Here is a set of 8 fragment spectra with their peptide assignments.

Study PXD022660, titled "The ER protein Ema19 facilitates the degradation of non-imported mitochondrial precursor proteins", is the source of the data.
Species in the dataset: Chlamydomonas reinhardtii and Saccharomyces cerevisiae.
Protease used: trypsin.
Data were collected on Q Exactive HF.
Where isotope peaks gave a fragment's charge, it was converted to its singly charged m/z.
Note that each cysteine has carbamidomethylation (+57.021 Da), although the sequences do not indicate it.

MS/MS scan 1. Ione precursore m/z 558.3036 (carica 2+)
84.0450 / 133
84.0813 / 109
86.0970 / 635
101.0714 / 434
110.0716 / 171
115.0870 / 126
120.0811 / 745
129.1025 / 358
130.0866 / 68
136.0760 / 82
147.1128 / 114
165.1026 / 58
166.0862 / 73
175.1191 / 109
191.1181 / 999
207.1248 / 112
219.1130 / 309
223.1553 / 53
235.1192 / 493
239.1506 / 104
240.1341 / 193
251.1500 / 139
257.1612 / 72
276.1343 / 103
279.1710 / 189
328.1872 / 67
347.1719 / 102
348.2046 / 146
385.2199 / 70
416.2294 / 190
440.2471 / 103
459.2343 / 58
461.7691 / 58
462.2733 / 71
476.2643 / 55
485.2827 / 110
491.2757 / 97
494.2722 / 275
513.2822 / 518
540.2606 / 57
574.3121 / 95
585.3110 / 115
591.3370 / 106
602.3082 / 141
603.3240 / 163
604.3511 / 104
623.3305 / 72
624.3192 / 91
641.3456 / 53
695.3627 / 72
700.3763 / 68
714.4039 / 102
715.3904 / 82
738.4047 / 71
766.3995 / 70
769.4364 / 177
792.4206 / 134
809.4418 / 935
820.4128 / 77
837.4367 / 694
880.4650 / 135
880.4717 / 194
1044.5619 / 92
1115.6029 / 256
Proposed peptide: AFQKQPHIF, probability 99%
Ion assignments:
84.0450 / 133 <Q-NH3 immonium>
84.0813 / 109 <K-NH3 immonium>
86.0970 / 635 <L/I immonium>
101.0714 / 434 <Q immonium>
110.0716 / 171 <H immonium>
115.0870 / 126 <unassigned>
120.0811 / 745 <F immonium>
129.1025 / 358 <unassigned>
130.0866 / 68 <unassigned>
136.0760 / 82 <unassigned>
147.1128 / 114 <unassigned>
165.1026 / 58 <unassigned>
166.0862 / 73 <y1>
175.1191 / 109 <unassigned>
191.1181 / 999 <a2>
207.1248 / 112 <int. PH-CO>
219.1130 / 309 <b2>
223.1553 / 53 <int. HI-CO>
235.1192 / 493 <int. PH>
239.1506 / 104 <unassigned>
240.1341 / 193 <unassigned>
251.1500 / 139 <int. HI>
257.1612 / 72 <int. QK>
276.1343 / 103 <int. FQ>
279.1710 / 189 <y2>
328.1872 / 67 <unassigned>
347.1719 / 102 <b3>
348.2046 / 146 <int. PHI>
385.2199 / 70 <y6++>
416.2294 / 190 <y3>
440.2471 / 103 <unassigned>
459.2343 / 58 <unassigned>
461.7691 / 58 <unassigned>
462.2733 / 71 <unassigned>
476.2643 / 55 <int. QPHI>
485.2827 / 110 <unassigned>
491.2757 / 97 <int. KQPH>
494.2722 / 275 <unassigned>
513.2822 / 518 <y4>
540.2606 / 57 <unassigned>
574.3121 / 95 <unassigned>
585.3110 / 115 <b5-H2O>
591.3370 / 106 <unassigned>
602.3082 / 141 <unassigned>
603.3240 / 163 <b5>
604.3511 / 104 <unassigned>
623.3305 / 72 <unassigned>
624.3192 / 91 <y5-NH3>
641.3456 / 53 <y5>
695.3627 / 72 <unassigned>
700.3763 / 68 <b6>
714.4039 / 102 <unassigned>
715.3904 / 82 <unassigned>
738.4047 / 71 <unassigned>
766.3995 / 70 <unassigned>
769.4364 / 177 <y6>
792.4206 / 134 <unassigned>
809.4418 / 935 <a7>
820.4128 / 77 <b7-NH3>
837.4367 / 694 <b7>
880.4650 / 135 <y7-NH3>
880.4717 / 194 <unassigned>
1044.5619 / 92 <y8>
1115.6029 / 256 <prec>

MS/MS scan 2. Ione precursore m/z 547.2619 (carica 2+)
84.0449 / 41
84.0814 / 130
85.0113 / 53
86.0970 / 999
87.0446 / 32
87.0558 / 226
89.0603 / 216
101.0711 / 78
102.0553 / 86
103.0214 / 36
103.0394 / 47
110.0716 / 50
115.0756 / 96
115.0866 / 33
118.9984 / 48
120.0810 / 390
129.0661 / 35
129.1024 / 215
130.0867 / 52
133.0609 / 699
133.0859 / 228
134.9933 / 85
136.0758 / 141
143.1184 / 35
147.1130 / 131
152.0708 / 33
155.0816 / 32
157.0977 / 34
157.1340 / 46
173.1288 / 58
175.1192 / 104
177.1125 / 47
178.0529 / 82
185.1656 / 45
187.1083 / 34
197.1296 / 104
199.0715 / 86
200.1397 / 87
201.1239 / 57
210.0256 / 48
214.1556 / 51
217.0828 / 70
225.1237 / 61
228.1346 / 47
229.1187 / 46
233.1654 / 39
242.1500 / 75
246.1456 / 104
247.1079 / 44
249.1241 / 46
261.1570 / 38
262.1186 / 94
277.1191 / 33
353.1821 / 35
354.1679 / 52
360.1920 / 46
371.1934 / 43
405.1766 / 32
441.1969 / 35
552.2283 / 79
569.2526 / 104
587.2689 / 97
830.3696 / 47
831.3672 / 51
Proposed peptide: QLESEFNIN, probability 99%
Ion assignments:
84.0449 / 41 <E-H2O immonium>
84.0814 / 130 <unassigned>
85.0113 / 53 <unassigned>
86.0970 / 999 <L/I immonium>
87.0446 / 32 <unassigned>
87.0558 / 226 <N immonium>
89.0603 / 216 <unassigned>
101.0711 / 78 <a1>
102.0553 / 86 <E immonium>
103.0214 / 36 <unassigned>
103.0394 / 47 <unassigned>
110.0716 / 50 <unassigned>
115.0756 / 96 <unassigned>
115.0866 / 33 <unassigned>
118.9984 / 48 <unassigned>
120.0810 / 390 <F immonium>
129.0661 / 35 <unassigned>
129.1024 / 215 <unassigned>
130.0867 / 52 <unassigned>
133.0609 / 699 <y1>
133.0859 / 228 <unassigned>
134.9933 / 85 <unassigned>
136.0758 / 141 <unassigned>
143.1184 / 35 <unassigned>
147.1130 / 131 <unassigned>
152.0708 / 33 <unassigned>
155.0816 / 32 <unassigned>
157.0977 / 34 <unassigned>
157.1340 / 46 <unassigned>
173.1288 / 58 <unassigned>
175.1192 / 104 <unassigned>
177.1125 / 47 <unassigned>
178.0529 / 82 <unassigned>
185.1656 / 45 <unassigned>
187.1083 / 34 <unassigned>
197.1296 / 104 <unassigned>
199.0715 / 86 <int. ES-H2O>
200.1397 / 87 <unassigned>
201.1239 / 57 <unassigned>
210.0256 / 48 <unassigned>
214.1556 / 51 <a2>
217.0828 / 70 <int. ES>
225.1237 / 61 <b2-NH3>
228.1346 / 47 <y2-H2O>
229.1187 / 46 <y2-NH3>
233.1654 / 39 <unassigned>
242.1500 / 75 <b2>
246.1456 / 104 <y2>
247.1079 / 44 <unassigned>
249.1241 / 46 <int. EF-CO>
261.1570 / 38 <unassigned>
262.1186 / 94 <int. FN>
277.1191 / 33 <int. EF>
353.1821 / 35 <b3-H2O>
354.1679 / 52 <b3-NH3>
360.1920 / 46 <y3>
371.1934 / 43 <b3>
405.1766 / 32 <unassigned>
441.1969 / 35 <b4-NH3>
552.2283 / 79 <unassigned>
569.2526 / 104 <b5-H2O>
587.2689 / 97 <b5>
830.3696 / 47 <b7-H2O>
831.3672 / 51 <unassigned>

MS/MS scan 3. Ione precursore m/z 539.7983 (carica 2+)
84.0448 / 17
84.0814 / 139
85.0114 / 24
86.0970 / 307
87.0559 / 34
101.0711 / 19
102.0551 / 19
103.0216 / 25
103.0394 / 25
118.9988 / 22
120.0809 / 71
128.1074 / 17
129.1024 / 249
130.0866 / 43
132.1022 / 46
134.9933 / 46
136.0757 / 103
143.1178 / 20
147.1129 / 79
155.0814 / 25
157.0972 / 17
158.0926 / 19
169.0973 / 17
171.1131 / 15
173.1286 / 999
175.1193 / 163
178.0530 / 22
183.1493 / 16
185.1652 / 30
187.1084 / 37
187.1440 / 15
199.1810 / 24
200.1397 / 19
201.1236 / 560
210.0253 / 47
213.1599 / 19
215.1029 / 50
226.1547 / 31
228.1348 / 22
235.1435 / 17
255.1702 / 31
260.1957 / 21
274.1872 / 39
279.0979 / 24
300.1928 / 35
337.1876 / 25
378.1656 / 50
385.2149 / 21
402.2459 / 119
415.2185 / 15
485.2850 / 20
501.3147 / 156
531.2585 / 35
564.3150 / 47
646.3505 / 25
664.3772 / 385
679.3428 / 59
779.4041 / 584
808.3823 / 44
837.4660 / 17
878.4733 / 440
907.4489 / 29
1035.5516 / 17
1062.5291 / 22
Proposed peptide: SLVDYVQVR, probability 99%
Ion assignments:
84.0448 / 17 <Q-NH3 immonium>
84.0814 / 139 <unassigned>
85.0114 / 24 <unassigned>
86.0970 / 307 <L/I immonium>
87.0559 / 34 <unassigned>
101.0711 / 19 <Q immonium>
102.0551 / 19 <unassigned>
103.0216 / 25 <unassigned>
103.0394 / 25 <unassigned>
118.9988 / 22 <unassigned>
120.0809 / 71 <unassigned>
128.1074 / 17 <unassigned>
129.1024 / 249 <unassigned>
130.0866 / 43 <unassigned>
132.1022 / 46 <unassigned>
134.9933 / 46 <unassigned>
136.0757 / 103 <Y immonium>
143.1178 / 20 <unassigned>
147.1129 / 79 <unassigned>
155.0814 / 25 <unassigned>
157.0972 / 17 <unassigned>
158.0926 / 19 <y1-NH3>
169.0973 / 17 <unassigned>
171.1131 / 15 <unassigned>
173.1286 / 999 <a2>
175.1193 / 163 <y1>
178.0530 / 22 <unassigned>
183.1493 / 16 <unassigned>
185.1652 / 30 <int. LV-CO>
187.1084 / 37 <int. VD-CO>
187.1440 / 15 <unassigned>
199.1810 / 24 <unassigned>
200.1397 / 19 <int. VQ-CO>
201.1236 / 560 <b2>
210.0253 / 47 <unassigned>
213.1599 / 19 <int. LV>
215.1029 / 50 <int. VD>
226.1547 / 31 <unassigned>
228.1348 / 22 <int. VQ>
235.1435 / 17 <unassigned>
255.1702 / 31 <unassigned>
260.1957 / 21 <unassigned>
274.1872 / 39 <y2>
279.0979 / 24 <int. DY>
300.1928 / 35 <b3>
337.1876 / 25 <unassigned>
378.1656 / 50 <int. VDY>
385.2149 / 21 <y3-NH3>
402.2459 / 119 <y3>
415.2185 / 15 <b4>
485.2850 / 20 <unassigned>
501.3147 / 156 <y4>
531.2585 / 35 <unassigned>
564.3150 / 47 <unassigned>
646.3505 / 25 <unassigned>
664.3772 / 385 <y5>
679.3428 / 59 <unassigned>
779.4041 / 584 <y6>
808.3823 / 44 <unassigned>
837.4660 / 17 <unassigned>
878.4733 / 440 <y7>
907.4489 / 29 <unassigned>
1035.5516 / 17 <unassigned>
1062.5291 / 22 <unassigned>

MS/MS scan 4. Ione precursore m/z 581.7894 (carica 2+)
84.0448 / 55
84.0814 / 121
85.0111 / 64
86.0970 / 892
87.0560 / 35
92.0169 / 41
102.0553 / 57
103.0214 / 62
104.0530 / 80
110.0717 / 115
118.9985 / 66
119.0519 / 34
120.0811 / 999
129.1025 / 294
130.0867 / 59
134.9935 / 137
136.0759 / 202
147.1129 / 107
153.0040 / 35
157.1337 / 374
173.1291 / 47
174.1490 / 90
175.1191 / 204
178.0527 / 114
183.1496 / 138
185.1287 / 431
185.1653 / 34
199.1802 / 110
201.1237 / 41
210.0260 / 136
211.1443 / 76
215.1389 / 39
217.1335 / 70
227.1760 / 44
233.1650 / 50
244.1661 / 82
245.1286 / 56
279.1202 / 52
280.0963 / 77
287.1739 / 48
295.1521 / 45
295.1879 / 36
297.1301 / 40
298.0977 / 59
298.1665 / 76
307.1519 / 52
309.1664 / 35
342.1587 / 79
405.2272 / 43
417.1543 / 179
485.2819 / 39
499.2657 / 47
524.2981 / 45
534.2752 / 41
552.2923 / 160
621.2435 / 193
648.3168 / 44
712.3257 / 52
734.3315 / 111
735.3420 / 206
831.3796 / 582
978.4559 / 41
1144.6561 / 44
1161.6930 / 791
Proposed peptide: ALFPLGFHCT, probability 99%
Ion assignments:
84.0448 / 55 <unassigned>
84.0814 / 121 <unassigned>
85.0111 / 64 <unassigned>
86.0970 / 892 <L/I immonium>
87.0560 / 35 <unassigned>
92.0169 / 41 <unassigned>
102.0553 / 57 <y1-H2O>
103.0214 / 62 <unassigned>
104.0530 / 80 <unassigned>
110.0717 / 115 <H immonium>
118.9985 / 66 <unassigned>
119.0519 / 34 <unassigned>
120.0811 / 999 <F immonium>
129.1025 / 294 <unassigned>
130.0867 / 59 <unassigned>
134.9935 / 137 <unassigned>
136.0759 / 202 <unassigned>
147.1129 / 107 <unassigned>
153.0040 / 35 <unassigned>
157.1337 / 374 <a2>
173.1291 / 47 <unassigned>
174.1490 / 90 <unassigned>
175.1191 / 204 <unassigned>
178.0527 / 114 <unassigned>
183.1496 / 138 <int. PL-CO>
185.1287 / 431 <b2>
185.1653 / 34 <unassigned>
199.1802 / 110 <unassigned>
201.1237 / 41 <unassigned>
210.0260 / 136 <unassigned>
211.1443 / 76 <int. PL>
215.1389 / 39 <unassigned>
217.1335 / 70 <int. FP-CO>
227.1760 / 44 <unassigned>
233.1650 / 50 <unassigned>
244.1661 / 82 <unassigned>
245.1286 / 56 <int. FP>
279.1202 / 52 <unassigned>
280.0963 / 77 <y2>
287.1739 / 48 <unassigned>
295.1521 / 45 <unassigned>
295.1879 / 36 <unassigned>
297.1301 / 40 <unassigned>
298.0977 / 59 <int. HC>
298.1665 / 76 <unassigned>
307.1519 / 52 <unassigned>
309.1664 / 35 <unassigned>
342.1587 / 79 <int. GFH>
405.2272 / 43 <unassigned>
417.1543 / 179 <y3>
485.2819 / 39 <unassigned>
499.2657 / 47 <unassigned>
524.2981 / 45 <unassigned>
534.2752 / 41 <unassigned>
552.2923 / 160 <int. PLGFH>
621.2435 / 193 <y5>
648.3168 / 44 <unassigned>
712.3257 / 52 <int. PLGFHC>
734.3315 / 111 <y6>
735.3420 / 206 <unassigned>
831.3796 / 582 <y7>
978.4559 / 41 <y8>
1144.6561 / 44 <unassigned>
1161.6930 / 791 <unassigned>

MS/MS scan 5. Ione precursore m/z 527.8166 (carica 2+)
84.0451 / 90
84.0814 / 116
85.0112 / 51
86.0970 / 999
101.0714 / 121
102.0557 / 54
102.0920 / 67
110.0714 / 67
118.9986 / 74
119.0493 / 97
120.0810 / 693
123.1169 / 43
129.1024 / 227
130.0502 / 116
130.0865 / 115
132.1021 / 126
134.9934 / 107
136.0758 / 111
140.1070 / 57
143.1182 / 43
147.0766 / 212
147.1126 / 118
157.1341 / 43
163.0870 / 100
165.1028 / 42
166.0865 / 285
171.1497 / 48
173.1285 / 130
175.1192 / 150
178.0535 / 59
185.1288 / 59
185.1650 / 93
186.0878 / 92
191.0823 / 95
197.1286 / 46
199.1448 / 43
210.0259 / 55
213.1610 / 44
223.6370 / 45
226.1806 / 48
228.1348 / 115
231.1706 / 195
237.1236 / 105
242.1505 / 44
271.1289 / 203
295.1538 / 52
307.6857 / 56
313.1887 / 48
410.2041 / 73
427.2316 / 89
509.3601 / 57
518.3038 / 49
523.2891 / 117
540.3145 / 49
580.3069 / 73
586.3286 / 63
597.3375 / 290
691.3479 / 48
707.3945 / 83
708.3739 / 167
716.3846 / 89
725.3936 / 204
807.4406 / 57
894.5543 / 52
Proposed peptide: QAINLGQVVL, probability 99%
Ion assignments:
84.0451 / 90 <Q-NH3 immonium>
84.0814 / 116 <unassigned>
85.0112 / 51 <unassigned>
86.0970 / 999 <L/I immonium>
101.0714 / 121 <a1>
102.0557 / 54 <unassigned>
102.0920 / 67 <unassigned>
110.0714 / 67 <unassigned>
118.9986 / 74 <unassigned>
119.0493 / 97 <unassigned>
120.0810 / 693 <unassigned>
123.1169 / 43 <unassigned>
129.1024 / 227 <unassigned>
130.0502 / 116 <unassigned>
130.0865 / 115 <unassigned>
132.1021 / 126 <y1>
134.9934 / 107 <unassigned>
136.0758 / 111 <unassigned>
140.1070 / 57 <unassigned>
143.1182 / 43 <unassigned>
147.0766 / 212 <unassigned>
147.1126 / 118 <unassigned>
157.1341 / 43 <unassigned>
163.0870 / 100 <unassigned>
165.1028 / 42 <unassigned>
166.0865 / 285 <unassigned>
171.1497 / 48 <unassigned>
173.1285 / 130 <unassigned>
175.1192 / 150 <unassigned>
178.0535 / 59 <unassigned>
185.1288 / 59 <unassigned>
185.1650 / 93 <unassigned>
186.0878 / 92 <unassigned>
191.0823 / 95 <unassigned>
197.1286 / 46 <unassigned>
199.1448 / 43 <unassigned>
210.0259 / 55 <unassigned>
213.1610 / 44 <y2-H2O>
223.6370 / 45 <unassigned>
226.1806 / 48 <unassigned>
228.1348 / 115 <unassigned>
231.1706 / 195 <y2>
237.1236 / 105 <unassigned>
242.1505 / 44 <unassigned>
271.1289 / 203 <unassigned>
295.1538 / 52 <unassigned>
307.6857 / 56 <unassigned>
313.1887 / 48 <b3>
410.2041 / 73 <b4-NH3>
427.2316 / 89 <b4>
509.3601 / 57 <unassigned>
518.3038 / 49 <unassigned>
523.2891 / 117 <b5-NH3>
540.3145 / 49 <b5>
580.3069 / 73 <b6-NH3>
586.3286 / 63 <unassigned>
597.3375 / 290 <b6>
691.3479 / 48 <unassigned>
707.3945 / 83 <unassigned>
708.3739 / 167 <b7-NH3>
716.3846 / 89 <unassigned>
725.3936 / 204 <b7>
807.4406 / 57 <b8-NH3>
894.5543 / 52 <unassigned>

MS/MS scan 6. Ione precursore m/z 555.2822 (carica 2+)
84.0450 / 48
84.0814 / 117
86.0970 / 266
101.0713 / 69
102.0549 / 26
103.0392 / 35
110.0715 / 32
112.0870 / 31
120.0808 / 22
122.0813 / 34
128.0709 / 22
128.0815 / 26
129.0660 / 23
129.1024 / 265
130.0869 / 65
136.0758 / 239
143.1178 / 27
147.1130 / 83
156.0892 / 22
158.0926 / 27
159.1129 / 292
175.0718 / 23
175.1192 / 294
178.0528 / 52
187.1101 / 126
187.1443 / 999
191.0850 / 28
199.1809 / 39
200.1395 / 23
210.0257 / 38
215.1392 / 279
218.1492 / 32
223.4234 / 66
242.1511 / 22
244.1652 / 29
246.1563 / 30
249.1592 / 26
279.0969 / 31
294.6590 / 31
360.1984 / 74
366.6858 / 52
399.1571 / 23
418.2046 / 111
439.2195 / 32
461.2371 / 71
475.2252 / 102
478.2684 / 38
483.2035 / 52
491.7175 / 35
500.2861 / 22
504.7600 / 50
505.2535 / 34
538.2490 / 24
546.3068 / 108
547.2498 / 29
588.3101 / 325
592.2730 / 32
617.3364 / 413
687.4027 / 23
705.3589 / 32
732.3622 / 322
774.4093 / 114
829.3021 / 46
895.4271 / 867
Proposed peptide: TLYDAKQDR, probability 99%
Ion assignments:
84.0450 / 48 <Q-NH3 immonium>
84.0814 / 117 <K-NH3 immonium>
86.0970 / 266 <L/I immonium>
101.0713 / 69 <Q immonium>
102.0549 / 26 <unassigned>
103.0392 / 35 <unassigned>
110.0715 / 32 <unassigned>
112.0870 / 31 <R-NH3 immonium>
120.0808 / 22 <unassigned>
122.0813 / 34 <unassigned>
128.0709 / 22 <unassigned>
128.0815 / 26 <unassigned>
129.0660 / 23 <unassigned>
129.1024 / 265 <unassigned>
130.0869 / 65 <unassigned>
136.0758 / 239 <Y immonium>
143.1178 / 27 <unassigned>
147.1130 / 83 <unassigned>
156.0892 / 22 <unassigned>
158.0926 / 27 <y1-NH3>
159.1129 / 292 <unassigned>
175.0718 / 23 <unassigned>
175.1192 / 294 <y1>
178.0528 / 52 <unassigned>
187.1101 / 126 <unassigned>
187.1443 / 999 <a2>
191.0850 / 28 <unassigned>
199.1809 / 39 <unassigned>
200.1395 / 23 <int. AK>
210.0257 / 38 <unassigned>
215.1392 / 279 <b2>
218.1492 / 32 <unassigned>
223.4234 / 66 <unassigned>
242.1511 / 22 <unassigned>
244.1652 / 29 <unassigned>
246.1563 / 30 <unassigned>
249.1592 / 26 <unassigned>
279.0969 / 31 <int. YD>
294.6590 / 31 <unassigned>
360.1984 / 74 <unassigned>
366.6858 / 52 <y6++>
399.1571 / 23 <unassigned>
418.2046 / 111 <y3>
439.2195 / 32 <unassigned>
461.2371 / 71 <unassigned>
475.2252 / 102 <unassigned>
478.2684 / 38 <unassigned>
483.2035 / 52 <unassigned>
491.7175 / 35 <unassigned>
500.2861 / 22 <unassigned>
504.7600 / 50 <y8++>
505.2535 / 34 <unassigned>
538.2490 / 24 <unassigned>
546.3068 / 108 <unassigned>
547.2498 / 29 <unassigned>
588.3101 / 325 <unassigned>
592.2730 / 32 <unassigned>
617.3364 / 413 <y5>
687.4027 / 23 <unassigned>
705.3589 / 32 <unassigned>
732.3622 / 322 <y6>
774.4093 / 114 <unassigned>
829.3021 / 46 <unassigned>
895.4271 / 867 <y7>

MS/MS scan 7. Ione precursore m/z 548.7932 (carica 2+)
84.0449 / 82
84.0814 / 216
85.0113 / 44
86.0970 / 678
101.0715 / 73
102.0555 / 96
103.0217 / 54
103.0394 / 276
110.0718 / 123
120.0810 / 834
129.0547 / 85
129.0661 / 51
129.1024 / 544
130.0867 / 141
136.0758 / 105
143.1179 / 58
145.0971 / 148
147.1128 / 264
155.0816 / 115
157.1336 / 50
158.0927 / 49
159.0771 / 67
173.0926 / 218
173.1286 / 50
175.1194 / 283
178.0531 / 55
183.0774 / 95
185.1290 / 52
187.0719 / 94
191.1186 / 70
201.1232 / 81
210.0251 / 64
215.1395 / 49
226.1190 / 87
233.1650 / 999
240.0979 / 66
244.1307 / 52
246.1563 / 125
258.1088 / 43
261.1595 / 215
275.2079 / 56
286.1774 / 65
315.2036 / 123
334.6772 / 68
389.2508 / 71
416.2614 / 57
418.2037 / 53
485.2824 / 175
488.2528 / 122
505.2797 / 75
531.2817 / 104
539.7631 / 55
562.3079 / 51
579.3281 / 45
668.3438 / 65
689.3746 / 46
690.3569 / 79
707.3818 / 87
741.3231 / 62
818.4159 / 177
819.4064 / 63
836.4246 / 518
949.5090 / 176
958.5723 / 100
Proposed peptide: FIEQW(kyn)NKK, probability 90%
Ion assignments:
84.0449 / 82 <E-H2O immonium>
84.0814 / 216 <K-NH3 immonium>
85.0113 / 44 <unassigned>
86.0970 / 678 <L/I immonium>
101.0715 / 73 <Q immonium>
102.0555 / 96 <E immonium>
103.0217 / 54 <unassigned>
103.0394 / 276 <unassigned>
110.0718 / 123 <unassigned>
120.0810 / 834 <F immonium>
129.0547 / 85 <unassigned>
129.0661 / 51 <unassigned>
129.1024 / 544 <y1-H2O>
130.0867 / 141 <y1-NH3>
136.0758 / 105 <unassigned>
143.1179 / 58 <unassigned>
145.0971 / 148 <unassigned>
147.1128 / 264 <y1>
155.0816 / 115 <unassigned>
157.1336 / 50 <unassigned>
158.0927 / 49 <unassigned>
159.0771 / 67 <unassigned>
173.0926 / 218 <unassigned>
173.1286 / 50 <unassigned>
175.1194 / 283 <unassigned>
178.0531 / 55 <unassigned>
183.0774 / 95 <unassigned>
185.1290 / 52 <unassigned>
187.0719 / 94 <unassigned>
191.1186 / 70 <unassigned>
201.1232 / 81 <unassigned>
210.0251 / 64 <unassigned>
215.1395 / 49 <unassigned>
226.1190 / 87 <unassigned>
233.1650 / 999 <a2>
240.0979 / 66 <int. EQ-H2O>
244.1307 / 52 <unassigned>
246.1563 / 125 <unassigned>
258.1088 / 43 <int. EQ>
261.1595 / 215 <b2>
275.2079 / 56 <y2>
286.1774 / 65 <unassigned>
315.2036 / 123 <unassigned>
334.6772 / 68 <unassigned>
389.2508 / 71 <y3>
416.2614 / 57 <unassigned>
418.2037 / 53 <unassigned>
485.2824 / 175 <unassigned>
488.2528 / 122 <unassigned>
505.2797 / 75 <unassigned>
531.2817 / 104 <unassigned>
539.7631 / 55 <unassigned>
562.3079 / 51 <unassigned>
579.3281 / 45 <y4>
668.3438 / 65 <unassigned>
689.3746 / 46 <unassigned>
690.3569 / 79 <y5-NH3>
707.3818 / 87 <y5>
741.3231 / 62 <unassigned>
818.4159 / 177 <y6-H2O>
819.4064 / 63 <y6-NH3>
836.4246 / 518 <y6>
949.5090 / 176 <y7>
958.5723 / 100 <unassigned>

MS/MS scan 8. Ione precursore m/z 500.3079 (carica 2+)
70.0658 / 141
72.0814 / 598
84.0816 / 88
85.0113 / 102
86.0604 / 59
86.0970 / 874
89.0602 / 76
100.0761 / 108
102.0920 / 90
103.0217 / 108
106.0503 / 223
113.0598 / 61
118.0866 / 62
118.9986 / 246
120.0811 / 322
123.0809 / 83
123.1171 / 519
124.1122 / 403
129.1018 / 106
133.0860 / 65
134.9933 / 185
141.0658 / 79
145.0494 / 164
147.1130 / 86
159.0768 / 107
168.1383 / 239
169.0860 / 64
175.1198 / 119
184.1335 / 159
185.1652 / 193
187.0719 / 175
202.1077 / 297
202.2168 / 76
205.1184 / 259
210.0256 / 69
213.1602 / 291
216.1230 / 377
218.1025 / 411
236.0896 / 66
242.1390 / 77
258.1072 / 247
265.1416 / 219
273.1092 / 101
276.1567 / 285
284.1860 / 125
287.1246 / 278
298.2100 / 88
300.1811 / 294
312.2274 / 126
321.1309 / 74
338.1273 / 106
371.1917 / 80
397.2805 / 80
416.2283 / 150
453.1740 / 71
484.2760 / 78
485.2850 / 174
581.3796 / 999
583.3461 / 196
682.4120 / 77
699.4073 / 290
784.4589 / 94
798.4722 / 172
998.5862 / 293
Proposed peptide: GEALLVVLVS, probability 95%
Ion assignments:
70.0658 / 141 <unassigned>
72.0814 / 598 <V immonium>
84.0816 / 88 <unassigned>
85.0113 / 102 <unassigned>
86.0604 / 59 <unassigned>
86.0970 / 874 <L/I immonium>
89.0602 / 76 <unassigned>
100.0761 / 108 <unassigned>
102.0920 / 90 <unassigned>
103.0217 / 108 <unassigned>
106.0503 / 223 <y1>
113.0598 / 61 <unassigned>
118.0866 / 62 <unassigned>
118.9986 / 246 <unassigned>
120.0811 / 322 <unassigned>
123.0809 / 83 <unassigned>
123.1171 / 519 <unassigned>
124.1122 / 403 <unassigned>
129.1018 / 106 <unassigned>
133.0860 / 65 <unassigned>
134.9933 / 185 <unassigned>
141.0658 / 79 <unassigned>
145.0494 / 164 <unassigned>
147.1130 / 86 <unassigned>
159.0768 / 107 <a2>
168.1383 / 239 <unassigned>
169.0860 / 64 <unassigned>
175.1198 / 119 <unassigned>
184.1335 / 159 <unassigned>
185.1652 / 193 <unassigned>
187.0719 / 175 <b2>
202.1077 / 297 <unassigned>
202.2168 / 76 <unassigned>
205.1184 / 259 <y2>
210.0256 / 69 <unassigned>
213.1602 / 291 <unassigned>
216.1230 / 377 <unassigned>
218.1025 / 411 <unassigned>
236.0896 / 66 <unassigned>
242.1390 / 77 <unassigned>
258.1072 / 247 <b3>
265.1416 / 219 <unassigned>
273.1092 / 101 <unassigned>
276.1567 / 285 <unassigned>
284.1860 / 125 <unassigned>
287.1246 / 278 <unassigned>
298.2100 / 88 <int. ALL>
300.1811 / 294 <unassigned>
312.2274 / 126 <int. LVV>
321.1309 / 74 <unassigned>
338.1273 / 106 <unassigned>
371.1917 / 80 <b4>
397.2805 / 80 <int. ALLV>
416.2283 / 150 <unassigned>
453.1740 / 71 <unassigned>
484.2760 / 78 <b5>
485.2850 / 174 <unassigned>
581.3796 / 999 <unassigned>
583.3461 / 196 <b6>
682.4120 / 77 <b7>
699.4073 / 290 <unassigned>
784.4589 / 94 <unassigned>
798.4722 / 172 <unassigned>
998.5862 / 293 <unassigned>